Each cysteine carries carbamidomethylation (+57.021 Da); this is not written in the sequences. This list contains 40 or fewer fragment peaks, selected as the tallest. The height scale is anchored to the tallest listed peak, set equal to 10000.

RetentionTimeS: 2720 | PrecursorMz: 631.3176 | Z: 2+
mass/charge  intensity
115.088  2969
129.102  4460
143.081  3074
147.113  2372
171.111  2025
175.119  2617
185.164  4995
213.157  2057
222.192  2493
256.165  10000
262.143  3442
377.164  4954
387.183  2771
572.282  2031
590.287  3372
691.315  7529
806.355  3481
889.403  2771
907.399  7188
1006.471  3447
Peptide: AAIVTDTGGVDDK
Confidence: very high, 99%
Lower-ranked matches: none in contention
Elemental formula: C52H88N14O22
Precursor mass error: +0.7 ppm
Matched intensity: 76%
Bonds covered: 9 of 12
Observed mass: 1260.621 Da
Fragment annotation: b3 (256.17) | y7 (691.32) | y9 (907.40) | y3 (377.16) | y1-H2O (129.10) | y8 (806.36) | y10 (1006.47) | y2 (262.14) | y6 (590.29) | b2 (143.08) | a2 (115.09) | y9-H2O (889.40) | y1 (147.11)

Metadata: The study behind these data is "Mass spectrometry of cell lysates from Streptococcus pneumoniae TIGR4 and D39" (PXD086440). Organisms in this study: Streptococcus pneumoniae TIGR4 and Streptococcus pneumoniae D39. Proteolysis was carried out with trypsin. MS used: Q Exactive HF.